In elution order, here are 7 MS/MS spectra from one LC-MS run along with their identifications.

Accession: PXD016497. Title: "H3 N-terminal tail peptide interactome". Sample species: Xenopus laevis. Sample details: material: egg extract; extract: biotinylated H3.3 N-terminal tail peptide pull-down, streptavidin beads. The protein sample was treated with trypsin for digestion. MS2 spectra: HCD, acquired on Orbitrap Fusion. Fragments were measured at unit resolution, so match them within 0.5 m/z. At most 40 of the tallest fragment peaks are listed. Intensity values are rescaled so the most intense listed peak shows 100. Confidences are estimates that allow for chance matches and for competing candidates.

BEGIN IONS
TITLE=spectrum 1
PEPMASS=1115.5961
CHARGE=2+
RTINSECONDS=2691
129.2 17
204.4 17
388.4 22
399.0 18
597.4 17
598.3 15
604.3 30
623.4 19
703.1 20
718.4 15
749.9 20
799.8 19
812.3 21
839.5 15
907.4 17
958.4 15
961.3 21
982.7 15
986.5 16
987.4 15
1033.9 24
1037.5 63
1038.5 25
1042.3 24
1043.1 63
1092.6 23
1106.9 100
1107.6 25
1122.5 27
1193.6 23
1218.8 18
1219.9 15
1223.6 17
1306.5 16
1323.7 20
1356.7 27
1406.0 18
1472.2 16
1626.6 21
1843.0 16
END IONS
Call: RIENANILIANTGMDTDKIK
Confidence: 90%
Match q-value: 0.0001
Interpreted peaks: 388.4 y3 | 604.3 y5 | 1122.5 y10 | 1193.6 y11 | 597.4 y11 2+ | 1306.5 y12 | 399.0 b3 | 1037.5 b9 | 1323.7 b12 | 1626.6 b15 | 1843.0 b17 | 129.2 a1 or y1-H2O | 907.4 y8 or b8-NH3 | 1106.9 p-H2O 2+ | 1038.5 b9 iso1

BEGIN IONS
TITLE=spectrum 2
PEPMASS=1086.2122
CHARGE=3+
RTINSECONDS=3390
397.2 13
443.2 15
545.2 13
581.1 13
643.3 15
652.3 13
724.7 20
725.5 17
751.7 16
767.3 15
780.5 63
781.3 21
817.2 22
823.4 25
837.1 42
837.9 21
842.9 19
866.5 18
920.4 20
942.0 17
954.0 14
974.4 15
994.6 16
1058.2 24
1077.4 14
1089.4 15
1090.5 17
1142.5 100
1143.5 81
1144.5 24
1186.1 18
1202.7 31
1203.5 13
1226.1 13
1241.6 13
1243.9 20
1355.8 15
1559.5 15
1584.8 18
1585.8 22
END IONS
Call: HTHVQDGEAGGITQQIGATNVPLDAIQEQTK
Confidence: 90%
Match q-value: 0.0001
Interpreted peaks: 817.2 y7 | 1142.5 y10 | 1355.8 y12 | 1584.8 y15 | 1089.4 b11 | 545.2 b11 2+ | 1202.7 b12 | 652.3 b13 2+ | 1559.5 b15 | 780.5 b15 2+ | 837.1 b16 2+ | 1058.2 b21 2+ | 1241.6 y11 or y24 2+ | 1143.5 y10 iso1 | 1203.5 b12 iso1

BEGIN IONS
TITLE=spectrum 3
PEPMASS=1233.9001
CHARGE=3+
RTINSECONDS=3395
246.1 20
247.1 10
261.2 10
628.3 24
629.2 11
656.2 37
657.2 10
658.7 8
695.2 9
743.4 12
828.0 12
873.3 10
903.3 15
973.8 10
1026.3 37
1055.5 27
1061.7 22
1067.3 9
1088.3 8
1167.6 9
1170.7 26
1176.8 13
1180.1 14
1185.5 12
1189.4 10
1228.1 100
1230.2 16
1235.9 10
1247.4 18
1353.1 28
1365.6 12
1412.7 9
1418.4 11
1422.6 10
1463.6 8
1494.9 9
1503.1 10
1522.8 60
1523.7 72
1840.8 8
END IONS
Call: FLEEHPGGEEVLREQAGGDATETFEDIGHSTDAR
Confidence: 90%
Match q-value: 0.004
Interpreted peaks: 246.1 y2 | 743.4 y7 | 1247.4 y11 | 1522.8 y29 2+ | 261.2 b2 | 656.2 b5 | 1026.3 b19 2+ | 1061.7 b20 2+ | 1176.8 b22 2+ | 1422.6 b26 2+ | 1167.6 b22-H2O 2+ | 628.3 a5 | 1228.1 p-H2O 3+ | 657.2 b5 iso1

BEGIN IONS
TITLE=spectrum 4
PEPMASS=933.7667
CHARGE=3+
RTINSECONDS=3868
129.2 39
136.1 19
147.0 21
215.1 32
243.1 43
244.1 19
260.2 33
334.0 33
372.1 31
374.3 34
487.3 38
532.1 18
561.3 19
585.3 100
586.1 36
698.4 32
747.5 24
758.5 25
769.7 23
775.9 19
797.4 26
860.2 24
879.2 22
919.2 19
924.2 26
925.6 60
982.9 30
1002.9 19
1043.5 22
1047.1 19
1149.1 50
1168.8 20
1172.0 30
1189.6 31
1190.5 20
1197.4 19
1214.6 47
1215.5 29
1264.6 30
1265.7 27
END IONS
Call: LEEMGFQDMGPGDKPVSLQETYEAK
Confidence: 90%
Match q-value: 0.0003
Interpreted peaks: 147.0 y1 | 1264.6 y11 | 860.2 y16 2+ | 925.6 y17 2+ | 982.9 y18 2+ | 1047.1 y19 2+ | 698.4 y19 3+ | 747.5 y20 3+ | 1149.1 y21 2+ | 1214.6 y22 2+ | 243.1 b2 | 372.1 b3 | 129.2 y1-H2O | 215.1 a2 | 136.1 imm(Y) | 1265.7 y11 iso1

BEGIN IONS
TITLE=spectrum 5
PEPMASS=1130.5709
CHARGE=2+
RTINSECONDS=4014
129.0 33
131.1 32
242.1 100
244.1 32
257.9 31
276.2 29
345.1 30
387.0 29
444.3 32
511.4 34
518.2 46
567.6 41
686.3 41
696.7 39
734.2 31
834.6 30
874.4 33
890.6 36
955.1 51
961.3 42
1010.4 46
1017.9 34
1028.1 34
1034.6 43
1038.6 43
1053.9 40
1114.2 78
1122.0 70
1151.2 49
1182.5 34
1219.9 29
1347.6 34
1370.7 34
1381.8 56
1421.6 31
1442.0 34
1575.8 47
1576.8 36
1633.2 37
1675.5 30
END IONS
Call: LQIQCVVEDDKVGTDVLEEK
Confidence: 90%
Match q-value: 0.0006
Interpreted peaks: 276.2 y2 | 518.2 y4 | 890.6 y8 | 1347.6 y12 | 1575.8 y14 | 242.1 b2 | 1370.7 b12 | 129.0 y1-H2O | 387.0 y3-H2O | 1010.4 b9-H2O or y18 2+ | 1576.8 y14 iso1

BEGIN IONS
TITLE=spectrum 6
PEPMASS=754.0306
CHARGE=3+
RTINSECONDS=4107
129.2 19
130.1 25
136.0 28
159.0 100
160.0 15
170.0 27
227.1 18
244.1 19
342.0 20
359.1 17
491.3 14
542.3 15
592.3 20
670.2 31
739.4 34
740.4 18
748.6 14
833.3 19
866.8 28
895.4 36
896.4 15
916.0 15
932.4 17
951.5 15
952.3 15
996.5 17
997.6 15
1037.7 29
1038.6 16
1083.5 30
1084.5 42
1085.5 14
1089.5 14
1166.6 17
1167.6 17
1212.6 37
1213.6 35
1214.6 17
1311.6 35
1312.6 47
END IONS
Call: WGDAGAEYVVESTGVFTTKDK
Confidence: 99%
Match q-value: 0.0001
Interpreted peaks: 491.3 y4 | 592.3 y5 | 739.4 y6 | 895.4 y8 | 996.5 y9 | 1083.5 y10 | 542.3 y10 2+ | 1212.6 y11 | 1311.6 y12 | 916.0 y17 2+ | 951.5 y18 2+ | 1037.7 y20 2+ | 244.1 b2 | 359.1 b3 | 130.1 y1-NH3 | 833.3 b8-NH3 | 136.0 imm(Y) | 159.0 imm(W) | 740.4 y6 iso1 | 896.4 y8 iso1 | 1213.6 y11 iso1

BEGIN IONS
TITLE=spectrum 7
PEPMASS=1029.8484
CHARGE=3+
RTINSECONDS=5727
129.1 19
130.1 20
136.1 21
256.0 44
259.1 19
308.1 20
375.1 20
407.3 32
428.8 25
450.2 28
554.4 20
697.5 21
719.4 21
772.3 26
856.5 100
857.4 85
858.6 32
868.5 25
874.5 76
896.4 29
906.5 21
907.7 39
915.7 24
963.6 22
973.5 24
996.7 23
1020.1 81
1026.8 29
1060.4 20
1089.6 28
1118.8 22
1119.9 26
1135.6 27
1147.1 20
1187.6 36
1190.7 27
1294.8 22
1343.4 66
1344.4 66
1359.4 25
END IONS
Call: GSEEPPIFLEIHYSGSSDASQPPLVFVGK
Confidence: 90%
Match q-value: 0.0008
Interpreted peaks: 450.2 y4 | 856.5 y8 | 428.8 y8 2+ | 1344.4 y13 | 1294.8 y24 2+ | 1343.4 y25 2+ | 915.7 b17 2+ | 973.5 b18 2+ | 129.1 y1-H2O | 130.1 y1-NH3 | 256.0 b3-H2O | 375.1 a4 | 136.1 imm(Y)